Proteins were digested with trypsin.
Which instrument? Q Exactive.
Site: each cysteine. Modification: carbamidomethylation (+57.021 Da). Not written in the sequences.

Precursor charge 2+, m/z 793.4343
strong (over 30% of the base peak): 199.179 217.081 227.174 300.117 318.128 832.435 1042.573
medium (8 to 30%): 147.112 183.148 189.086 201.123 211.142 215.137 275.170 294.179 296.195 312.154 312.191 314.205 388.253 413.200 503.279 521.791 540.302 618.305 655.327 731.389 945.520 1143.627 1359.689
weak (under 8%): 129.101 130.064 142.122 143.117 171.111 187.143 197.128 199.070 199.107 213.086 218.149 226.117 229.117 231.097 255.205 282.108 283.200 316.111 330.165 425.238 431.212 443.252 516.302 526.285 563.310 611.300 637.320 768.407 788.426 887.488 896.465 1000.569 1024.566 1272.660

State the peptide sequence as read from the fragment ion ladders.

The precursor sits at m/z 793.4343 with charge 2+, so the neutral mass is 1584.854 Da.

From the C-terminus, the y series, with water plus one proton (19.018) as its origin:
y1 147.112: +128.094 = K
y2 218.149: +71.037 = A
y3 275.170: +57.021 = G
y4 388.253: +113.083 = L/I
y5 503.279: +115.026 = D
y6 618.305: +115.026 = D
y7 731.389: +113.084 = L/I
y8 832.435: +101.046 = T
y9 945.520: +113.085 = L/I
y10 1042.573: +97.053 = P
y11 1143.627: +101.054 = T
y12 1272.660: +129.033 = E
y13 1359.689: +87.029 = S
From the last y ion to the whole peptide (MH+): 226.17 = maybe L/I + L/I

The b ladder begins at 1.007 (a proton) and is read from the N-terminus:
b2 227.174: +226.167 = maybe L/I + L/I
b3 314.205: +87.031 = S
b4 443.252: +129.047 = E

Sequence with mass gaps: {226.167}SETPLTLDDLGAK. I and L are not distinguished.

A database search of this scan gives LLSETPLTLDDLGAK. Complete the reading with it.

The gap of 226.167 is LL, calculated 226.168.
The whole peptide comes to 1584.861 Da, against 1584.854 measured.

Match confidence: 99%
Fragment assignments:
147.11 y1
218.15 y2
275.17 y3
388.25 y4
503.28 y5
618.31 y6
731.39 y7
832.44 y8
945.52 y9
1042.57 y10
521.79 y10^2
1143.63 y11
1272.66 y12
1359.69 y13
227.17 b2
314.21 b3
443.25 b4
129.10 y1-H2O
201.12 y2-NH3
1024.57 y10-H2O
563.31 y11-H2O^2
296.20 b3-H2O
425.24 b4-H2O
526.29 b5-H2O
199.18 a2
143.12 internal-LG-CO
171.11 internal-LG
183.15 internal-PL-CO
187.14 internal-LT-CO
189.09 internal-SE-CO
197.13 internal-LT-H2O
199.07 internal-SE-H2O
199.11 internal-TP
211.14 internal-PL
213.09 internal-ET-H2O
215.14 internal-LT
217.08 internal-SE
229.12 internal-LD
231.10 internal-ET
294.18 internal-TPL-H2O
300.12 internal-SET-H2O
312.15 internal-LSE-H2O
312.19 internal-TPL
318.13 internal-SET
330.17 internal-LSE
431.21 internal-LSET
540.30 internal-PLTLD
655.33 internal-PLTLDD